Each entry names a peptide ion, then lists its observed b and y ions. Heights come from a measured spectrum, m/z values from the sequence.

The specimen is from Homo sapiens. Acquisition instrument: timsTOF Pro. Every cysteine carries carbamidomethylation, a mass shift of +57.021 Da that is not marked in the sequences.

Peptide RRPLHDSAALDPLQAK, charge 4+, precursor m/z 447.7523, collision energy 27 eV
218.150 (0.09) = y2
262.177 (0.09) = b4²⁺
278.676 (0.09) = y5²⁺
313.210 (0.12) = b2
330.706 (0.15) = b5²⁺
346.208 (0.19) = y3
388.220 (0.13) = b6²⁺
410.262 (0.16) = b3
431.736 (0.45) = b7²⁺
459.293 (0.32) = y4
467.254 (0.41) = b8²⁺
502.773 (1.00) = b9²⁺
507.285 (0.14) = y10²⁺
523.346 (0.06) = b4
556.345 (0.54) = y5
559.315 (0.09) = b10²⁺
616.828 (0.23) = b11²⁺
660.405 (0.05) = b5
665.355 (0.10) = b12²⁺
671.372 (0.17) = y6
775.432 (0.10) = b6
784.456 (0.07) = y7
926.531 (0.08) = y9
933.501 (0.15) = b8
1004.538 (0.09) = b9

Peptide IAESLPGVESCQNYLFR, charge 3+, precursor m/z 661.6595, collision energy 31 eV
322.187 (0.82) = y2
356.692 (0.75) = y5²⁺
401.203 (0.51) = b4
435.271 (0.42) = y3
500.737 (0.83) = y7²⁺
514.287 (0.55) = b5
544.253 (0.33) = y8²⁺
598.335 (0.78) = y4
608.774 (0.45) = y9²⁺
611.340 (0.47) = b6
658.309 (0.44) = y10²⁺
668.361 (0.70) = b7
712.378 (0.89) = y5
735.346 (1.00) = y12²⁺
767.430 (0.58) = b8
791.888 (0.48) = y13²⁺
840.436 (0.76) = y6
896.472 (0.66) = b9
935.444 (0.32) = y16²⁺
983.504 (0.53) = b10
1000.467 (0.65) = y7
1087.499 (0.45) = y8
1216.542 (0.14) = y9

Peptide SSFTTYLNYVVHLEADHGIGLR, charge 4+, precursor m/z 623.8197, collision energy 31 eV
515.330 (0.43) = y5
609.323 (0.84) = y11²⁺
687.298 (0.35) = b6
767.416 (0.46) = y7
789.923 (0.75) = y14²⁺
846.944 (1.00) = y15²⁺
903.487 (0.62) = y16²⁺
967.496 (0.24) = y9
1080.580 (0.44) = y10
1217.639 (0.45) = y11

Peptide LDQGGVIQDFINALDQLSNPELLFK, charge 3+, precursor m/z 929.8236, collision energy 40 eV
357.177 (0.72) = b3
471.220 (0.30) = b5
520.349 (0.71) = y4
570.288 (0.63) = b6
746.445 (0.88) = y6
860.488 (0.32) = y7
926.458 (0.49) = b9
931.507 (1.00) = y16²⁺
947.520 (0.39) = y8
1060.604 (0.50) = y9

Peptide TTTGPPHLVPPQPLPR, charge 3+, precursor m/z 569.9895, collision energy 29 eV
241.658 (0.40) = y4²⁺
272.172 (0.37) = y2
354.214 (0.52) = y6²⁺
402.740 (0.92) = y7²⁺
403.214 (0.23) = b8²⁺
482.309 (0.64) = y4
501.274 (0.15) = b10²⁺
555.277 (0.24) = b6
577.346 (0.25) = y10²⁺
610.367 (0.24) = y5
625.872 (0.16) = y11²⁺
674.398 (0.85) = y12²⁺
692.336 (0.53) = b7
702.909 (0.37) = y13²⁺
707.420 (0.28) = y6
753.433 (0.47) = y14²⁺
803.957 (0.24) = y15²⁺
804.473 (1.00) = y7
805.420 (0.38) = b8
903.541 (0.23) = y8
904.489 (0.39) = b9
1001.541 (0.35) = b10
1016.625 (0.34) = y9
1153.684 (0.04) = y10
1250.737 (0.17) = y11

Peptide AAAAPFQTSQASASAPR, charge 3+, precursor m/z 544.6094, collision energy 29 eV
214.119 (0.23) = b3
272.172 (0.32) = y2
285.156 (0.30) = b4
294.659 (0.85) = y6²⁺
343.209 (0.48) = y3
382.208 (0.21) = b5
430.241 (0.32) = y4
501.278 (0.69) = y5
529.277 (0.26) = b6
552.276 (0.37) = y11²⁺
588.310 (1.00) = y6
657.336 (0.18) = b7
659.347 (0.68) = y7
674.336 (0.38) = y13²⁺
758.383 (0.22) = b8
787.406 (0.48) = y8
874.438 (0.09) = y9
975.485 (0.22) = y10
1044.511 (0.21) = b11
1103.544 (0.19) = y11

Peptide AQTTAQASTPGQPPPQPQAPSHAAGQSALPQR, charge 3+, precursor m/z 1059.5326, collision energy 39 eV
301.151 (0.60) = b3
400.225 (0.50) = y7²⁺
400.230 (0.23) = y3
402.198 (0.74) = b4
473.235 (0.80) = b5
513.314 (0.58) = y4
601.294 (0.75) = b6
660.344 (0.72) = y13²⁺
672.331 (0.68) = b7
695.863 (0.48) = y14²⁺
759.363 (0.37) = b8
808.419 (0.73) = y16²⁺
860.411 (1.00) = b9
920.974 (0.95) = y18²⁺
969.501 (0.57) = y19²⁺
998.538 (0.70) = y10
1018.027 (0.83) = y20²⁺
1142.544 (0.81) = b12
1159.093 (0.53) = y23²⁺
1253.133 (0.57) = y25²⁺
1253.607 (0.35) = b26²⁺
1288.652 (0.49) = y26²⁺
1352.681 (0.36) = y27²⁺
1389.184 (0.73) = b29²⁺
1615.830 (0.16) = y16